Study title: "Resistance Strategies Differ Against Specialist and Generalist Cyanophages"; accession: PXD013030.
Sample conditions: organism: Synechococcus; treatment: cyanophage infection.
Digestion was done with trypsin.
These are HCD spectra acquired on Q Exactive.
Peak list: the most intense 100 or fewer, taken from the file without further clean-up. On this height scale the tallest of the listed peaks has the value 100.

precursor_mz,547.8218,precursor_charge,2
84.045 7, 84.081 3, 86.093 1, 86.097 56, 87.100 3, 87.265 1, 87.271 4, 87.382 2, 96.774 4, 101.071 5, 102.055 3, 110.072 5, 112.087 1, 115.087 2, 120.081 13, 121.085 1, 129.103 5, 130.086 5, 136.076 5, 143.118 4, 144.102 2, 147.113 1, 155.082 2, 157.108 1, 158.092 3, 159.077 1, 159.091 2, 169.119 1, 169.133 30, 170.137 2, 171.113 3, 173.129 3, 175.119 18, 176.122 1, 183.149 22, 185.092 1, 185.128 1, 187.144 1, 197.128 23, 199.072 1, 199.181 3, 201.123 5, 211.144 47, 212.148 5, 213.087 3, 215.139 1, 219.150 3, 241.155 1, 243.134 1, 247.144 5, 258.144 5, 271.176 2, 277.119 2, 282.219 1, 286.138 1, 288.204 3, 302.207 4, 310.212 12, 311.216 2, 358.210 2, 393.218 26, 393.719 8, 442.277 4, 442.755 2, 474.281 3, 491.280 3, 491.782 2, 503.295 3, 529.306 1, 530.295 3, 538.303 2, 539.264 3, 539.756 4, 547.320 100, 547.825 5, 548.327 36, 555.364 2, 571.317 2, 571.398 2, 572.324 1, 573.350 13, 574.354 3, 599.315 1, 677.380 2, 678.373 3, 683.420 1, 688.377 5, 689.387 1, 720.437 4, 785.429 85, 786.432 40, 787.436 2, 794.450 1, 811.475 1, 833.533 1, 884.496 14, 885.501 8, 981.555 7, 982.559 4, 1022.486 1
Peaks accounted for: y6 = 785.43; imm L/I = 86.10; b2 = 211.14; y6 13C = 786.43; int PV-CO = 169.13; y6++ = 393.22; int PV = 197.13; a2 = 183.15; y1 = 175.12; y7 = 884.50; y4 = 573.35; b3 = 310.21; y6++ 13C = 393.72; y7 13C = 885.50; y8 = 981.56; y5 = 688.38; b2 13C = 212.15; parent++ = 547.83; y8 13C = 982.56; imm L/I 13C = 87.10; y2 = 288.20; y8++ = 491.28; int PD = 213.09; y1-NH3 = 158.09; y4 13C = 574.35; y3 = 474.28; y7++ = 442.76; b3 13C = 311.22; y8++ 13C = 491.78; int PV-CO 13C = 170.14; y6 13C2 = 787.44; y2-NH3 = 271.18; imm W = 159.09; imm R-NH3 = 112.09; y1 13C = 176.12; int PD-CO = 185.09; a3 = 282.22; y1-H2O = 157.11
Peptide call: LPVPDVWLR
Confidence: very strong, 99%
Mods: none | Calculated mass: 1093.6284 Da | Mass error: +0.6 ppm | Bond coverage: 8 of 8 | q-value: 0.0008